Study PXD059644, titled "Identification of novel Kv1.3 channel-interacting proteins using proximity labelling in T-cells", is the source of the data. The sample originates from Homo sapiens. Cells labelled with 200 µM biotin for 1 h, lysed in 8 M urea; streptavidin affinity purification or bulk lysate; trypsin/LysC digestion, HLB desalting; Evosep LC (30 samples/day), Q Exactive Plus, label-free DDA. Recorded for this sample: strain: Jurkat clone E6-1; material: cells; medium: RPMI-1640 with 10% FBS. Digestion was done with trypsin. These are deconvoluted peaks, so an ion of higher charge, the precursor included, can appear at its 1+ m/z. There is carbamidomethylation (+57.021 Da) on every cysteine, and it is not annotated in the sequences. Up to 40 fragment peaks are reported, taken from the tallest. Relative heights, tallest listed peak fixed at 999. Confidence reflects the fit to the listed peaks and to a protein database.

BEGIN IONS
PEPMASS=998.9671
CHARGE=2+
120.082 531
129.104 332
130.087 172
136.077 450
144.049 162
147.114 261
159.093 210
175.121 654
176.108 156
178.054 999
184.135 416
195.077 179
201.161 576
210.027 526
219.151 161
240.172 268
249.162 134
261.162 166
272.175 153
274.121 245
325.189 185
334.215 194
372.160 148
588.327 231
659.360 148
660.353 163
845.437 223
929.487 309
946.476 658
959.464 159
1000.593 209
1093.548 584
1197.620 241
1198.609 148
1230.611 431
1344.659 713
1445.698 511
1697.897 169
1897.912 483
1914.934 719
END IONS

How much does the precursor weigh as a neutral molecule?
Applying (m/z − 1.00728) × 2 yields 1995.920 Da.

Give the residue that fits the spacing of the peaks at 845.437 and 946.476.
Taking the difference yields 101.039, in agreement with threonine (T), residue mass 101.048.

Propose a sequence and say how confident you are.
  QM[Oxidation]LYTNHFTQEQWVR, probability 0.99

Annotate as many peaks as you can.
immonium F (120.082), immonium Y (136.077), immonium W (159.093), y1+ (175.121), b3-CH4SO+ (325.189), b3-NH3+ (372.160), y4+ (588.327), y6+ (845.437), y7+ (946.476), y8+ (1093.548), y9+ (1230.611), y10+ (1344.659), y11+ (1445.698)

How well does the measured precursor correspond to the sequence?
m/z (calc) = 998.9703; error = -3.2 ppm.

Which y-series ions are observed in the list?
y1, y4, y6, y7, y8, y9, y10 and y11.

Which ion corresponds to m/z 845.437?
The annotation at m/z 845.437 is y6+, which stands for the last 6 residues (QEQWVR), charge 1+.

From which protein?
Rho GTPase-activating protein 27 (ARHGAP27, Q6ZUM4), residues 405 to 419.